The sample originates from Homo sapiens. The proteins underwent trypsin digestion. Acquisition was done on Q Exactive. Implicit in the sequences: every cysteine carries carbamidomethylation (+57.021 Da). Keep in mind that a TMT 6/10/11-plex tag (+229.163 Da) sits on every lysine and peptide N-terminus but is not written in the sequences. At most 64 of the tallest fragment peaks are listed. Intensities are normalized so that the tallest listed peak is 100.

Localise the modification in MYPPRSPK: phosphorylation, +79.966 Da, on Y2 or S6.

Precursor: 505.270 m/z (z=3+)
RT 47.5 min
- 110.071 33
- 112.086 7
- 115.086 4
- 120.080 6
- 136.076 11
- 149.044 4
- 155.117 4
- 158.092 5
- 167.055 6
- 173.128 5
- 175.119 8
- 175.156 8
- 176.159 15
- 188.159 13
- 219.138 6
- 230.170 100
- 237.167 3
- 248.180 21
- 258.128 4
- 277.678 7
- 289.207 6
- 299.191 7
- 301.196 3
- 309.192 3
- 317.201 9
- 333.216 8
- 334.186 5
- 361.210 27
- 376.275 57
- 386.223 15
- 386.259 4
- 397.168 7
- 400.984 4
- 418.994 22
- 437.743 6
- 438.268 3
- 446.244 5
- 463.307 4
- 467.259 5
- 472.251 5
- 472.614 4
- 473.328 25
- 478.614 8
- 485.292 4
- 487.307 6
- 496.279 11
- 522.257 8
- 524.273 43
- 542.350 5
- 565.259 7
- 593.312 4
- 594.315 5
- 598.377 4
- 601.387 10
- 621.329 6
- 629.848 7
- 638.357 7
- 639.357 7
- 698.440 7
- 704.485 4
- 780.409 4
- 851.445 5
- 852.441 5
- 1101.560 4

Localized to S6: MYPPRS[Phospho]PK. b5++ at 437.743, b2 at 524.273 and b3 at 621.329: consistent with S6, not with Y2.

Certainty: 99%
Marked peaks:
mz,ion
112.086,immonium R-NH3
136.076,immonium Y
230.170,intact tag
237.167,y2++
333.216,a1
361.210,b1
376.275,y1
437.743,b5++
472.251,b6-H3PO4++
472.614,p-H3PO4+++
473.328,y2
496.279,a2
524.273,b2
542.350,y3-H3PO4
621.329,b3